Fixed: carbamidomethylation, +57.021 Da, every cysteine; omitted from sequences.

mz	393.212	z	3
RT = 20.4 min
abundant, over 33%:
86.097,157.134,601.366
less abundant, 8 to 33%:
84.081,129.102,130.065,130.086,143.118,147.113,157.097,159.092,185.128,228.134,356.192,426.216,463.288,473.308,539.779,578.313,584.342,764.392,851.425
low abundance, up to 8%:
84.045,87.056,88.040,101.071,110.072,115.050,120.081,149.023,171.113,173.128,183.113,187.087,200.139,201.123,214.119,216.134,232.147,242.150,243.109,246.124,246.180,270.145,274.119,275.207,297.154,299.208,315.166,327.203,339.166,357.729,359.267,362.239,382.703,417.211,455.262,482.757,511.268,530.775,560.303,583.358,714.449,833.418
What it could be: {"VGGLSWDTSKK": "confident, 99%"}
Elemental formula: C52H84N14O17
Calculated monoisotopic mass: 1176.6139 Da
Bonds covered: 10 of 10
Protein's organism: Homo sapiens
Stretches of unproven order: none
Assignments: {"86.097": "immonium L/I", "851.425": "y7", "129.102": "a2", "578.313": "y5", "764.392": "y6", "147.113": "y1", "539.779": "y10(2+)", "159.092": "immonium W", "463.288": "y4", "143.118": "internal-GL-28", "228.134": "internal-GGL", "84.081": "immonium K-17", "426.216": "y7(2+)", "130.086": "y1-17", "157.097": "b2", "246.124": "internal-SW-28", "216.134": "internal-SK", "511.268": "y9(2+)", "315.166": "internal-GGLS", "171.113": "internal-GL", "362.239": "y3", "274.119": "internal-SW", "482.757": "y8(2+)", "115.050": "internal-GG", "275.207": "y2", "201.123": "internal-LS", "214.119": "b3", "530.775": "y10-18(2+)", "327.203": "b4", "173.128": "internal-LS-28", "833.418": "y7-18", "560.303": "y5-18", "299.208": "a4", "382.703": "y6(2+)", "183.113": "internal-LS-18", "88.040": "immonium D", "417.211": "y7-18(2+)", "232.147": "y4(2+)", "87.056": "internal-GG-28"}

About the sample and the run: This sample is of Homo sapiens origin. The sample: run type: fraction series; strain: Hep3B; material: cells; health: hepatocellular carcinoma; method: Q Exactive, data-dependent LC-MS/MS; fraction: fraction 8. The method of fragmentation was HCD.